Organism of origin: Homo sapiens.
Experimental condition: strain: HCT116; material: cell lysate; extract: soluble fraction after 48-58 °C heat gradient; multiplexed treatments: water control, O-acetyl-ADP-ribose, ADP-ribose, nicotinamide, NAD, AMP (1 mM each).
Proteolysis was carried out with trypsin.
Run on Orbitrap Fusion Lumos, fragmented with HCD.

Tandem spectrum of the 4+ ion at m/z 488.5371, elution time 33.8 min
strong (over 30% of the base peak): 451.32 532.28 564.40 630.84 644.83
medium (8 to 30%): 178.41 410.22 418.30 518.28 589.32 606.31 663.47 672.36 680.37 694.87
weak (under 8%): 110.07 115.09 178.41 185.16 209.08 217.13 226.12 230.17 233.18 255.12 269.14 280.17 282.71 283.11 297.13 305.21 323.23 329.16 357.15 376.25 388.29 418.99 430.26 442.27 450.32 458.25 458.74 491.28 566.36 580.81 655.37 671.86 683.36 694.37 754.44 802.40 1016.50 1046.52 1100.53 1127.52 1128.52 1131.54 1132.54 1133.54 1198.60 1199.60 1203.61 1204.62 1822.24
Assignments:
* 451.32 = y1
* 564.40 = y2
* 282.71 = y2^2
* 663.47 = y3
* 376.25 = b1
* 491.28 = b2
* 606.31 = b3
* 410.22 = b5^2
* 458.74 = b6^2
* 532.28 = b7^2
* 580.81 = b8^2
* 644.83 = b9^2
* 694.37 = b10^2
* 802.40 = b5-NH3
* 1046.52 = b7-NH3
* 226.12 = PQ internal
* 329.16 = DGR internal
* 458.25 = GRPF internal
* 305.21 = whole tag
* 694.87 = b10^2 iso1
Interpretation: (+304.21)-ADDGRPFPQVIK(+304.21) - 0.99
PTMs: a TMTpro tag on the N-terminus and a TMTpro tag on K12; Molecular formula: C76[13C]14H145N19[15N]4O24; Precursor error: +0.5 ppm; Cleavages seen: 10 of 11; From protein: Fructose-bisphosphate aldolase A (ALDOA, P04075); Protein's organism: Homo sapiens